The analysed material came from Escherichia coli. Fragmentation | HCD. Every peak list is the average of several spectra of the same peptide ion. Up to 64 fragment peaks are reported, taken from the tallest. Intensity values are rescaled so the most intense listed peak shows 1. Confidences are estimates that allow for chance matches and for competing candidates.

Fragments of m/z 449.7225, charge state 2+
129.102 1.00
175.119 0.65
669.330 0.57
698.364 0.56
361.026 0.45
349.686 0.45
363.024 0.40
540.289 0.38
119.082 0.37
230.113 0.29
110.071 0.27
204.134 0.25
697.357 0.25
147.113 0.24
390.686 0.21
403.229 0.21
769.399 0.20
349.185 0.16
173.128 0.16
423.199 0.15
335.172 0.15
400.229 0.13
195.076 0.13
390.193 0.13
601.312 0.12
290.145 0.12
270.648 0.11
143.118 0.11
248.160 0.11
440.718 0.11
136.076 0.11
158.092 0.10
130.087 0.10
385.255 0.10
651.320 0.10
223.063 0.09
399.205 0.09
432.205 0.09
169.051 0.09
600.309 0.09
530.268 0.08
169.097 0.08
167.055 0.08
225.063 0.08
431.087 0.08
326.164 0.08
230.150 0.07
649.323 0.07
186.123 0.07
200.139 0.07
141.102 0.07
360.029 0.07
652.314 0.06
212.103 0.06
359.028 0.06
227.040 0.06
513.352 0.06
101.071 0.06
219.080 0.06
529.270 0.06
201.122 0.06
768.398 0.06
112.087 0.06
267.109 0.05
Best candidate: TQEHLDR
ID confidence: 0.99
Competing matches: n/a
Chemical formula: C36H59N13O14 | Calculated mass: 897.4304 Da | Explained intensity: 34% | Organism: Escherichia coli | Residues whose order the peaks leave open: T1-Q2
Assignments:
* 101.071 = immonium Q
* 110.071 = immonium H
* 112.087 = immonium R-NH3
* 158.092 = y1-NH3
* 175.119 = y1
* 212.103 = b2-H2O
* 230.113 = b2
* 270.648 = y4²⁺
* 290.145 = y2
* 326.164 = y5-H2O²⁺
* 335.172 = y5²⁺
* 390.193 = y6-H2O²⁺
* 390.686 = y6-NH3²⁺
* 403.229 = y3
* 440.718 = precursor-H2O²⁺
* 540.289 = y4
* 651.320 = y5-H2O
* 652.314 = y5-H2O M+1
* 669.330 = y5